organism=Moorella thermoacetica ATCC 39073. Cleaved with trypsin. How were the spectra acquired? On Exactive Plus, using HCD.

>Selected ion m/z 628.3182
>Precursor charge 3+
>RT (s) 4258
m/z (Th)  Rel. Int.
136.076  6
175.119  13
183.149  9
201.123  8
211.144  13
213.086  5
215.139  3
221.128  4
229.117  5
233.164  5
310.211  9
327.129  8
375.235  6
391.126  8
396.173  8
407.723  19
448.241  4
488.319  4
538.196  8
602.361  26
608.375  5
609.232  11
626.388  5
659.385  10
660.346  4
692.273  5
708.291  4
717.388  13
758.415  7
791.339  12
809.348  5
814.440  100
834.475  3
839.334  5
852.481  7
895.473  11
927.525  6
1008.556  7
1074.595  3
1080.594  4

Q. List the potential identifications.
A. M(ox)DQFAVTFLPDNITVR
Confidence in the match: almost certain

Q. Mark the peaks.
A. y1+ at 175.12, LP-CO internal at 183.15, VT internal at 201.12, LP internal at 211.14, PD internal at 213.09, IT internal at 215.14, b3-CH4SO+ at 327.13, y3+ at 375.24, b3+ at 391.13, y7++ at 407.72, y4+ at 488.32, b4+ at 538.20, y5+ at 602.36, b5+ at 609.23, y6+ at 717.39, b7-H2O+ at 791.34, b7+ at 809.35, y7+ at 814.44, y8+ at 927.53, y9+ at 1074.60

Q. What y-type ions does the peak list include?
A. y1, y3, y4, y5, y6, y7, y8 and y9.

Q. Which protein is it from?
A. Ferredoxin (Moth_1200, Q2RJ75), residues 1 to 16 (not unique: other genes encoding it, 1).

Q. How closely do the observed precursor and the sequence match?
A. That is an error of +1.7 ppm, since the calculated m/z is 628.3171.